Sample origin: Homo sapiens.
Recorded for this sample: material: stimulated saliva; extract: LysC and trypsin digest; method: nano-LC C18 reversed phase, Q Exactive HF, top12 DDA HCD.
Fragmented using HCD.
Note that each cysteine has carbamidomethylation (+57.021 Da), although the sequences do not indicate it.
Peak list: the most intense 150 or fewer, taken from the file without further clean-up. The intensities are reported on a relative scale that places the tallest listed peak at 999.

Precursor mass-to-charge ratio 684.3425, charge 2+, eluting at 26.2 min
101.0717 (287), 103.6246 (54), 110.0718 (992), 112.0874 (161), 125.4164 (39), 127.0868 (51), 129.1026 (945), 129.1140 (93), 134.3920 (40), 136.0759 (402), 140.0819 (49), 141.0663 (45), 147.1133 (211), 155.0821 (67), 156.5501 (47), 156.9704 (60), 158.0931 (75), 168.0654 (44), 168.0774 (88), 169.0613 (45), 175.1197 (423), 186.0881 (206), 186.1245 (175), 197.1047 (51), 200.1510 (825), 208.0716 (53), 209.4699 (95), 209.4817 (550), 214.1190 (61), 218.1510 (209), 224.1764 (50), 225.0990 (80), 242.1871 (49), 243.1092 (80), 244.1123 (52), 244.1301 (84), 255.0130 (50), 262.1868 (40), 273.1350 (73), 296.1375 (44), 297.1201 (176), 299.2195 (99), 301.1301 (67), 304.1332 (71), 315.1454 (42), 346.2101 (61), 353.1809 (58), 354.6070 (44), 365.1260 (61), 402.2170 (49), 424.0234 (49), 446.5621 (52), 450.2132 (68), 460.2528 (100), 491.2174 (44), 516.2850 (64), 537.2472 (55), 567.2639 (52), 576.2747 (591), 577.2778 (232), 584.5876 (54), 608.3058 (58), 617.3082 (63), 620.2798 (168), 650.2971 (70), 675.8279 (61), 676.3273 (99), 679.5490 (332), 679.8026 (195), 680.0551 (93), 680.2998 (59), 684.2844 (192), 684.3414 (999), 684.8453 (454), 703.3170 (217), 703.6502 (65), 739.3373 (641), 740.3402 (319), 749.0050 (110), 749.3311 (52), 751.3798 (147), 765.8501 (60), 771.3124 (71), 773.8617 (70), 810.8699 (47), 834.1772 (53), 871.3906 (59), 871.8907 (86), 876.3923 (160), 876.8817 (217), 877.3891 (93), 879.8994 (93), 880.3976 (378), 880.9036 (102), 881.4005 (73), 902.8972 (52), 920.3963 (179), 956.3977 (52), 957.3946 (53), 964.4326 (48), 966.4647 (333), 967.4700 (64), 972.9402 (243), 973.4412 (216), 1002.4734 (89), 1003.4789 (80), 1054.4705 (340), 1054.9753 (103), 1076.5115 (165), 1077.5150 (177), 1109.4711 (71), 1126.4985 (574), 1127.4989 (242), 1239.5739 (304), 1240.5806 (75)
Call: KLCSQYQNQAK, probability 99%
Source protein: Serine protease inhibitor Kazal-type 5 (SPINK5, Q9NQ38); Position in protein: 295-305; Residues whose order the peaks leave open: S4-Q5, Y6-Q7
Ion assignments:
| m/z | ion |
|---|---|
| 101.0717 | imm. Q |
| 129.1026 | y(1)-H2O |
| 136.0759 | imm. Y |
| 147.1133 | y(1) |
| 218.1510 | y(2) |
| 224.1764 | b(2)-H2O |
| 242.1871 | b(2) |
| 346.2101 | y(3) |
| 402.2170 | b(3) |
| 460.2528 | y(4) |
| 567.2639 | b(9)-NH3(2+) |
| 617.3082 | b(5) |
| 675.8279 | prec-NH3(2+) |
| 676.3273 | prec-NH3(2+) isotope |
| 684.3414 | prec(2+) |
| 684.8453 | prec(2+) isotope |
| 751.3798 | y(6) |
| 966.4647 | y(8) |
| 967.4700 | y(8) isotope |
| 1109.4711 | y(9)-NH3 |
| 1126.4985 | y(9) |
| 1127.4989 | y(9) isotope |
| 1239.5739 | y(10) |
| 1240.5806 | y(10) isotope |